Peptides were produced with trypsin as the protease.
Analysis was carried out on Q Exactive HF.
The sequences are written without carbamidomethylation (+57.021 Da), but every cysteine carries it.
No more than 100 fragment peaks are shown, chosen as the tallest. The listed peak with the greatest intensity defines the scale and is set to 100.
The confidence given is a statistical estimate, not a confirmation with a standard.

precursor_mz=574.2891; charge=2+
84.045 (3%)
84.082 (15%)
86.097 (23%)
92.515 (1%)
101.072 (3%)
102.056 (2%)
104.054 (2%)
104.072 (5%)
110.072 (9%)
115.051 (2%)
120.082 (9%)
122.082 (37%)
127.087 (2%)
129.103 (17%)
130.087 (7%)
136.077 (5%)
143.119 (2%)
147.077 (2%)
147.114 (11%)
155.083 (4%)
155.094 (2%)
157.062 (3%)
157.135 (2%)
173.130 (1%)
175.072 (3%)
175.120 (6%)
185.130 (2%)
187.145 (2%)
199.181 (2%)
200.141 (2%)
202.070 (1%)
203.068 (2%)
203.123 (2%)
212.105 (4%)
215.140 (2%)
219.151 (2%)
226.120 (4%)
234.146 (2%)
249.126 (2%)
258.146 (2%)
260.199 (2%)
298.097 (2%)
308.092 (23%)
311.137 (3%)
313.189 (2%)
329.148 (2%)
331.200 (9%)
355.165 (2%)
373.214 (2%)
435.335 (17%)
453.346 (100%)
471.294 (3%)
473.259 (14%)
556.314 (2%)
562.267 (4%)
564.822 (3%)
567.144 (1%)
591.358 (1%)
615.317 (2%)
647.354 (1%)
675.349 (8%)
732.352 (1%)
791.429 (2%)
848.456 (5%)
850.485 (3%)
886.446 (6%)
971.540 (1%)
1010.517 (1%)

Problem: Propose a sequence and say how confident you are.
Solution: SDPGAEFLPSK
Estimated confidence: confident

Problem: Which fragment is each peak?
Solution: [(84.045, "imm. E-H2O"), (84.082, "imm. K-NH3"), (86.097, "imm. L/I"), (102.056, "imm. E"), (120.082, "imm. F"), (129.103, "y1-H2O"), (130.087, "y1-NH3"), (147.114, "y1"), (175.072, "a2"), (203.068, "b2"), (226.120, "int PGA"), (234.146, "y2"), (313.189, "y3-H2O"), (331.200, "y3"), (355.165, "int PGAE"), (473.259, "y9++"), (591.358, "y5"), (615.317, "int PGAEFL"), (791.429, "y7"), (848.456, "y8")]

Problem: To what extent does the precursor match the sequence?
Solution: Computed m/z 574.2851, giving +6.9 ppm error.

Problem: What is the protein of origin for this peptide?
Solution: Putative cytochrome b-c1 complex subunit 2 mitochondrial-like protein (A0A4D5S0W0, Ixodes scapularis), residues 243 to 253.

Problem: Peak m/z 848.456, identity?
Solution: The signal at m/z 848.456 is annotated y8: the last 8 residues (GAEFLPSK), charge 1+.